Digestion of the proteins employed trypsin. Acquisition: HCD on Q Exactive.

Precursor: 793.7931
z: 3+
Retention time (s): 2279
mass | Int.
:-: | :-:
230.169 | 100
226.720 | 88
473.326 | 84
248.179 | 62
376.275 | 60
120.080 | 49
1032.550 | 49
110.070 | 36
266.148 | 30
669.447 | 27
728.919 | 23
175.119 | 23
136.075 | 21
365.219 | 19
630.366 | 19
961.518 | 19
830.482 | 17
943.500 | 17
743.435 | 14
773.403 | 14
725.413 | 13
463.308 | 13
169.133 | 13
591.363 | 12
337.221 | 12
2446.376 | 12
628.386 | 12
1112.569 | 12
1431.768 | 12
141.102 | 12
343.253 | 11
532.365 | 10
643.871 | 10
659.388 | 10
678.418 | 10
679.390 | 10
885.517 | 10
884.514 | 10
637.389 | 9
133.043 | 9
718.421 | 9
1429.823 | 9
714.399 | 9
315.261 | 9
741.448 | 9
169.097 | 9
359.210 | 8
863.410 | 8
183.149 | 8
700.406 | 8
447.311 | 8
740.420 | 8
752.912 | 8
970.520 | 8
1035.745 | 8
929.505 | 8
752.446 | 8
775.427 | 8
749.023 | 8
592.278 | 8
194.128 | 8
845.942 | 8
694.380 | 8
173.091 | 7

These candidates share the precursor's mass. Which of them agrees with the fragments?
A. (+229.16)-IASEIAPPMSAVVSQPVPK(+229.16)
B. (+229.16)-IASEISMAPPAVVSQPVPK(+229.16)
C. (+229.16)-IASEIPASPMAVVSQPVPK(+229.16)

B. The b and y ion matches total 7 for A, 9 for B and 7 for C.

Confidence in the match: 99%
What each peak is:
- y1, 376.275
- y2, 473.326
- y4, 669.447
- b1, 343.253
- b4, 630.366
- b5, 743.435
- b6, 830.482
- b7, 961.518
- b8, 1032.550
- b7-H2O, 943.500
- a1, 315.261
- int(APP), 266.148
- int(PPAV), 365.219
- tag ion, 230.169